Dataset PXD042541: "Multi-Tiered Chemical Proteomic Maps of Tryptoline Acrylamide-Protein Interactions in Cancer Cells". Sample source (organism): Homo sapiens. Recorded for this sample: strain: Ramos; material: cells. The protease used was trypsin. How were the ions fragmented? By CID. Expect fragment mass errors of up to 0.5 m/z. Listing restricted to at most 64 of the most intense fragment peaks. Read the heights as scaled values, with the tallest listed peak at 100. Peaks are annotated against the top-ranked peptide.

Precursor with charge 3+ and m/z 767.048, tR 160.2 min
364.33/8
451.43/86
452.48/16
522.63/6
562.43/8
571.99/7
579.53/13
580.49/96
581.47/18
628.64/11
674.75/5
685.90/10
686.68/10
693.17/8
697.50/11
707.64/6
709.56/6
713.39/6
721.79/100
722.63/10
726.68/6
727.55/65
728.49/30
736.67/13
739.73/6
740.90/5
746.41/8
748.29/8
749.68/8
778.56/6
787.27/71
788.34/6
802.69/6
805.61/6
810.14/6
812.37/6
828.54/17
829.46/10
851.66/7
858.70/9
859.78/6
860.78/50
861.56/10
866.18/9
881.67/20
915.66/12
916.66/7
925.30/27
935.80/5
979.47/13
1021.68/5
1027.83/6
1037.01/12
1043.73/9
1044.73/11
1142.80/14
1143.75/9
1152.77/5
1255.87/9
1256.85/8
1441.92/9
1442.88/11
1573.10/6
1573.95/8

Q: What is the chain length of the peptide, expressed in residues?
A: It has 17 residues.

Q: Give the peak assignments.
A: 451.43 y1, 580.49 y2, 727.55 y3, 364.33 y3++, 858.70 y4, 1044.73 y6, 579.53 y7++, 693.17 y9++, 736.67 y10++, 866.18 y12++, 979.47 y14++, 697.50 b6, 828.54 b7, 915.66 b8, 1043.73 b9, 522.63 b9++, 1142.80 b10, 571.99 b10++, 1255.87 b11, 628.64 b11++, 685.90 b12++, 1441.92 b13, 721.79 b13++, 787.27 b14++, 860.78 b15++, 925.30 b16++, 562.43 y2-H2O, 709.56 y3-H2O, 851.66 b15-H2O++, 452.48 y1 M+1, 581.47 y2 M+1, 728.49 y3 M+1, 829.46 b7 M+1, 859.78 y4 M+1, 916.66 b8 M+1, 1143.75 b10 M+1

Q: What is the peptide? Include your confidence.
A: NLDPEQMSQVLDAMFEK[TMTpro] (99%)